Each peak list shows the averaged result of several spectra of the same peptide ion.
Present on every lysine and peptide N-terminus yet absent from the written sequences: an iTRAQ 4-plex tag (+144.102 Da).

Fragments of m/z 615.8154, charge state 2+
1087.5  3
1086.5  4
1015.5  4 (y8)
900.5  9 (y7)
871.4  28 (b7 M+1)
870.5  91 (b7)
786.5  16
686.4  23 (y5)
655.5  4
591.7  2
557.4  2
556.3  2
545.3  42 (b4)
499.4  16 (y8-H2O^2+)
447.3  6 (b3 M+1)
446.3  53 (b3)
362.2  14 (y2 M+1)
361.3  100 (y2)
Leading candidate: ADDVPLDWR - high
Modifications: only the fixed ones
Formula: C52[13C]3H83N14[15N]O17
Calculated monoisotopic mass: 1229.6162 Da
Intensity explained: 92%
Bonds covered: 5 of 8
Protein: ATP sulfurylase 1, chloroplastic (APS1, Q9LIK9)
Protein's organism: Arabidopsis thaliana

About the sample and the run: organism=Arabidopsis thaliana. The spectra were recorded with CID fragmentation. Fragment masses are of low resolution, good to about 0.5 m/z.